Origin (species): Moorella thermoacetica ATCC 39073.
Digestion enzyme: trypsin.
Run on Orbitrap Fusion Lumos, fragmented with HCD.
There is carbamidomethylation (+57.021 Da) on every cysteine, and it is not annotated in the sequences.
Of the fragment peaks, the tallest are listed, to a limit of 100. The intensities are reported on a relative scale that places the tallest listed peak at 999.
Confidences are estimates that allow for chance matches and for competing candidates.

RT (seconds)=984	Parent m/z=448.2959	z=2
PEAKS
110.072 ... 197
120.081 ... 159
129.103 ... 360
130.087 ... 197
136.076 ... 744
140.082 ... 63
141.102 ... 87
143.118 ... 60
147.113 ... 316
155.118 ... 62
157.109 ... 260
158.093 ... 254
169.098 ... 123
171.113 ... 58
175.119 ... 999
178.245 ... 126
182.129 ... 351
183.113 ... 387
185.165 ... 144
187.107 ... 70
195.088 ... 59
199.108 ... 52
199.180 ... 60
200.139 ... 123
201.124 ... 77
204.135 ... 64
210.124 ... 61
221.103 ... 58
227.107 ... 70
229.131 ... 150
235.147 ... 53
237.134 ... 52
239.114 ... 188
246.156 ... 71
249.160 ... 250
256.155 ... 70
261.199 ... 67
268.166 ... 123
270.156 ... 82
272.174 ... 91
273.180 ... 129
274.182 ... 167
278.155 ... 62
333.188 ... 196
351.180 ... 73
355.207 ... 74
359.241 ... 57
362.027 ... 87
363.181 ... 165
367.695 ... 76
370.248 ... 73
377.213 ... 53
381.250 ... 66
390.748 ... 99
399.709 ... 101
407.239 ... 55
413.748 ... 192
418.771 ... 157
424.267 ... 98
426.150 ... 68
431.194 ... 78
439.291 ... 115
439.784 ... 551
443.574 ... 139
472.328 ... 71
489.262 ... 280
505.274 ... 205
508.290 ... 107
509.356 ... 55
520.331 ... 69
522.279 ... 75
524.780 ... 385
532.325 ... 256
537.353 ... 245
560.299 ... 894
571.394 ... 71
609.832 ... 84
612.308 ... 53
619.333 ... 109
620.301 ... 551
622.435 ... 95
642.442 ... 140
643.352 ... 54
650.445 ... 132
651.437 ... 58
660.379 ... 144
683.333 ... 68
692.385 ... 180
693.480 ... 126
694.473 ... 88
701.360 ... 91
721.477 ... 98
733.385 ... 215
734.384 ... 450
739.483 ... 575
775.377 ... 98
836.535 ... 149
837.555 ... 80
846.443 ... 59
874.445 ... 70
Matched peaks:
157.109  y1-H2O
158.093  y1-NH3
175.119  y1
229.131  y2-NH3
237.134  b2-NH3
246.156  y2
268.166  PAV internal
359.241  y3
370.248  y7++
381.250  PAVI internal
407.239  b4-NH3
424.267  b4
439.291  p-H2O++
439.784  p-NH3++
472.328  y4
509.356  a5
520.331  b5-NH3
537.353  b5
571.394  y5
642.442  y6
650.445  b6
693.480  a7
721.477  b7
739.483  y7
Leading candidate: RPAVIIAR - very strong
Modifications: none | Calculated monoisotopic mass: 894.5763 Da | Error: +1.0 ppm | Bonds covered: 7 of 7